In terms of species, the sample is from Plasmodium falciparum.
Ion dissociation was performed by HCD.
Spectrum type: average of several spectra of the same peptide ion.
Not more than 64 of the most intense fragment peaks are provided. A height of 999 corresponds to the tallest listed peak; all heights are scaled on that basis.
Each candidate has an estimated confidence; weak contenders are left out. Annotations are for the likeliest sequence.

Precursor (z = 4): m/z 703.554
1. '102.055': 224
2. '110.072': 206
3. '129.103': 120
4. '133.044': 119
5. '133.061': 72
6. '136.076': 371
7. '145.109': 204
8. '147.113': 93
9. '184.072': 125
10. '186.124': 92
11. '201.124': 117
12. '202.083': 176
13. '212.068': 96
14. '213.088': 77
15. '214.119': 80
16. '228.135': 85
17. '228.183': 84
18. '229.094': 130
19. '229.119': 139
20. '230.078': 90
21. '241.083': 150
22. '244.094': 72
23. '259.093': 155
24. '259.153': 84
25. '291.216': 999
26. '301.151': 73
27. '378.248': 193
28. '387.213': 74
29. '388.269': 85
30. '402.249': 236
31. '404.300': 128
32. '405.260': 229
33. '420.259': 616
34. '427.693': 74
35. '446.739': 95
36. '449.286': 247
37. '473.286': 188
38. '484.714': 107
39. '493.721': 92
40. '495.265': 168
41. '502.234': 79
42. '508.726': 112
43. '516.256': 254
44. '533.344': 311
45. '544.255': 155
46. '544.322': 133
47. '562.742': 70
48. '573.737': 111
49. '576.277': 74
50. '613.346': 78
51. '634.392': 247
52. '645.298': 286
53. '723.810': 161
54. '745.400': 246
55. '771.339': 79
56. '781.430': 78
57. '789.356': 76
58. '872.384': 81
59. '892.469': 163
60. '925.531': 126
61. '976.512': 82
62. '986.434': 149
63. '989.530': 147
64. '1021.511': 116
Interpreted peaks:
mz,ion
291.22,y1 +K[+144.1021]
420.26,y2 +E
533.34,y3 +L
634.39,y4 +T
781.43,y5 +M[+15.9949]
259.15,b1 +[+144.1021]-N
387.21,b2 +Q
516.26,b3 +E
645.30,b4 +E
789.36,b6 +GS
402.25,y2-H2O
892.47,y6-H2O
446.74,y6-H2O^2
1021.51,y7-H2O
771.34,b6-H2O
872.38,b7-H3PO4
986.43,b8-H3PO4
301.15,internal SNV
102.06,E immonium
133.04,C(cam) immonium
145.11,cleaved tag
Likeliest peptide: [+144.1021]-NQEEGST[+79.9663]NC[+57.0215]SNVVEEEM[+15.9949]TLEK[+144.1021]
How sure: leaning, 65%
Also possible: [+144.1021]-NQEEGS[+79.9663]TNC[+57.0215]SNVVEEEM[+15.9949]TLEK[+144.1021] - doubtful, 30%
Localization is not certain.